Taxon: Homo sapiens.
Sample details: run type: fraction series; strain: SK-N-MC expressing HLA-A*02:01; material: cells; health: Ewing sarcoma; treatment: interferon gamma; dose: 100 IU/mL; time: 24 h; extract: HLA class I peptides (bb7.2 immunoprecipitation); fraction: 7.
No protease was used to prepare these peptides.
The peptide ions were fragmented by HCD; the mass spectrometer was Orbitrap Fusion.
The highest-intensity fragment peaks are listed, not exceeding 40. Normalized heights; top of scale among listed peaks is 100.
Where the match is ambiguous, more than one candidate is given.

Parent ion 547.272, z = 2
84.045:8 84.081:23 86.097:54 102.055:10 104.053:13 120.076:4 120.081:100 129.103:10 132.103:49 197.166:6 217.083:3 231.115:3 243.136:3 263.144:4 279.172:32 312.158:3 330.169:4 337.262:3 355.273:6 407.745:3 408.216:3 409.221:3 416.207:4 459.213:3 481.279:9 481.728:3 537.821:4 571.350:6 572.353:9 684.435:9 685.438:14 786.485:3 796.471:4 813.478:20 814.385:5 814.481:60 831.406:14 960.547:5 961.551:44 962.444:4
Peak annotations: 120.081 (Imm-F) | 86.097 (Imm-L/I) | 132.103 (y1) | 831.406 (b7) | 104.053 (Imm-M) | 102.055 (Imm-E) | 84.045 (Imm-E-18) | 814.385 (b7-17) | 263.144 (y2) | 962.444 (b8) | 409.221 (b4-18)
Potential peptides:
1. QLANFQEML: 75%
2. other: 25%